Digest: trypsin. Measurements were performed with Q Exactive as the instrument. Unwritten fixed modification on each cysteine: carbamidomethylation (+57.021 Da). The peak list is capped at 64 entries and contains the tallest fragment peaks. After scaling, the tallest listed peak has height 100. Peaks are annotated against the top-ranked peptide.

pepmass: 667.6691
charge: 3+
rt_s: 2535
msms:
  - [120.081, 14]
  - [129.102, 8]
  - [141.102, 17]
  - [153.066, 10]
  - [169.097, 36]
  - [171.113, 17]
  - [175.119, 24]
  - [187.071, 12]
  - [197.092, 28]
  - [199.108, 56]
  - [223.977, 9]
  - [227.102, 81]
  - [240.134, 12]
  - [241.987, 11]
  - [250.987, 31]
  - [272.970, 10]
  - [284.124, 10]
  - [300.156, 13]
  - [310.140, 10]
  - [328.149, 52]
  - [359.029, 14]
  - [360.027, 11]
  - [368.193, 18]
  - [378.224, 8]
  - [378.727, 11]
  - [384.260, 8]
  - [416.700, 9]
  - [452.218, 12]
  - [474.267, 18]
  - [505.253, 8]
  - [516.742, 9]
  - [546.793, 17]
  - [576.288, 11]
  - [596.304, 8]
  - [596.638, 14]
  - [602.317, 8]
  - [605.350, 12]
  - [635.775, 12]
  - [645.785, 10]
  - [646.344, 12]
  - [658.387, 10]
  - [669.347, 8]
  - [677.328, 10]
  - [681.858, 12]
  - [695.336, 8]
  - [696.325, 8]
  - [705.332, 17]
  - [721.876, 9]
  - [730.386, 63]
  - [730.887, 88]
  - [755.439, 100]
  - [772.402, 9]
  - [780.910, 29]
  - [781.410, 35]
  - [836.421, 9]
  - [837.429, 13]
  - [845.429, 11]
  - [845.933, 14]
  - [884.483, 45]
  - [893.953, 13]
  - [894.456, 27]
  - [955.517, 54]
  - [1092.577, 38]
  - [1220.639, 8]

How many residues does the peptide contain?
Residue count: 19.

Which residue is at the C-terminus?
Arginine (R)

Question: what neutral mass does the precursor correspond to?
(m/z − 1.00728) × 3 = 1999.985 Da.

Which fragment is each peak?
y1 +R 175.12
y4 +AVE 474.27
y6 +AI 658.39
y7 +P 755.44
y7++ 378.22
y8 +E 884.48
y9 +A 955.52
y10 +H 1092.58
y10++ 546.79
y11 +Q 1220.64
y12++ +A 646.34
y13++ +A 681.86
y14++ +P 730.39
y15++ +T 780.91
y16++ +E 845.43
y17++ +P 893.95
y17+++ 596.30
y14-NH3++ 721.88
y15-NH3++ 772.40
y16-H2O++ 836.42
b2-H2O 197.09
PAA internal 240.13
AVE internal 300.16
PET-H2O internal 310.14
PET internal 328.15
PAAQ internal 368.19
PAAQH internal 505.25
PAAQHA internal 576.29
y17+++ M+1 596.64
y14++ M+1 730.89
y15++ M+1 781.41
y16++ M+1 845.93
y17++ M+1 894.46

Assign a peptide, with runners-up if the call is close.
[Acetyl]-TAPETPAAQHAEPAIAVER
ID confidence: 0.90